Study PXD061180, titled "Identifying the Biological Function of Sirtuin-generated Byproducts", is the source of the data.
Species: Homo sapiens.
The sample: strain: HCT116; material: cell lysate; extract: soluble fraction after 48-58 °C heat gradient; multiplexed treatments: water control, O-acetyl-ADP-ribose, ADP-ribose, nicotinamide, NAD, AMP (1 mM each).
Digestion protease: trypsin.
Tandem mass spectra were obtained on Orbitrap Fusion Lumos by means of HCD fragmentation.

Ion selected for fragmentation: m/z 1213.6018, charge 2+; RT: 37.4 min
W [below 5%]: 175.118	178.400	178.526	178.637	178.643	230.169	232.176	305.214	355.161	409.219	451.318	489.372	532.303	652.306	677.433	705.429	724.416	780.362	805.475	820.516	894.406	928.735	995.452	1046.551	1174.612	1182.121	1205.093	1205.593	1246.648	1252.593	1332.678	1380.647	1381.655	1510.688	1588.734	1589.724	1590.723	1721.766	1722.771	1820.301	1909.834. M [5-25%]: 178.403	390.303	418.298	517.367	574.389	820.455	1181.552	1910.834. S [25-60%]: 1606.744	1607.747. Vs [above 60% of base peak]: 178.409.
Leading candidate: [+304.2071]-LVGMDPEQASVTNQNEYAR - secure
Mods: a TMTpro tag on the N-terminus
Elemental formula: C96[13C]7H165N27[15N]2O36S
Theoretical neutral mass: 2425.1868 Da
Intensity explained: 64%
Backbone bonds with an ion: 15 of 18
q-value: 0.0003
Source protein: Palmitoyltransferase ZDHHC20 (ZDHHC20, Q5W0Z9)
Residues: 296-314
Stretches of unproven order: P6-E7, N15-E16, Y17-A18
Marked peaks:
175.118,y1+
305.214,cleaved tag
355.161,PEQ internal
390.303,a1+
409.219,y3+
418.298,b1+
489.372,a2+
517.367,b2+
574.389,b3+
652.306,y5+
677.433,a4+
705.429,b4+
780.362,y6+
820.455,b5+
894.406,y7+
995.452,y8+
1046.551,b7+
1174.612,b8+
1181.552,y10+
1205.093,prec-NH3++
1205.593,prec-NH3++ M+1
1252.593,y11+
1332.678,b10+
1380.647,y12+
1381.655,y12+ M+1
1588.734,y14-H2O+
1589.724,y14-NH3+
1590.723,y14-NH3+ M+1
1606.744,y14+
1607.747,y14+ M+1
1721.766,y15+
1722.771,y15+ M+1
1909.834,y17+
1910.834,y17+ M+1